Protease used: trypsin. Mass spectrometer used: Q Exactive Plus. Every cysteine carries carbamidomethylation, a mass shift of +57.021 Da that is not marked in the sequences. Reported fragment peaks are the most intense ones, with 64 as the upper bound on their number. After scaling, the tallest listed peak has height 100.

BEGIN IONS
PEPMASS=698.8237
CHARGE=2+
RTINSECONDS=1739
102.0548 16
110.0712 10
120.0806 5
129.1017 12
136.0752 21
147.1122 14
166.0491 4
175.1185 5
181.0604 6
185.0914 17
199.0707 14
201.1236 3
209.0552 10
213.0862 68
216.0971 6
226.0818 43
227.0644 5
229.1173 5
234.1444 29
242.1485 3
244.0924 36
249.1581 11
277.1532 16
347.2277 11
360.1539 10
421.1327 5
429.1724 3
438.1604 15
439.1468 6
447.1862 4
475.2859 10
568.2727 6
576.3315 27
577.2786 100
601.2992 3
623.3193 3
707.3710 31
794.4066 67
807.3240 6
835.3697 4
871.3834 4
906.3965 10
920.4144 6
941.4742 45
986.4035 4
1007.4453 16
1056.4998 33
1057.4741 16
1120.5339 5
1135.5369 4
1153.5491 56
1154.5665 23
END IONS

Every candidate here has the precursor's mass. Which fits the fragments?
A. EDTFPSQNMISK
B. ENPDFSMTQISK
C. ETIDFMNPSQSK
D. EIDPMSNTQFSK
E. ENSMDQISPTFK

Which one? B, ENPDFSMTQISK.

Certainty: secure, 99%
Peak annotations: a1 at 102.0548, imm(F) at 120.0806, y1-18 at 129.1017, y1 at 147.1122, int. PD-28 at 185.0914, int. IS at 201.1236, int. PD at 213.0862, a2 at 216.0971, b2-18 at 226.0818, b2-17 at 227.0644, y2 at 234.1444, int. QI at 242.1485, b2 at 244.0924, y3 at 347.2277, int. PDF at 360.1539, b4-18 at 438.1604, b4-17 at 439.1468, int. PDFS at 447.1862, y4 at 475.2859, y10-18^2 at 568.2727, y5 at 576.3315, y10^2 at 577.2786, y6 at 707.3710, y7 at 794.4066, y8 at 941.4742, y9 at 1056.4998, y10-18 at 1135.5369, y10 at 1153.5491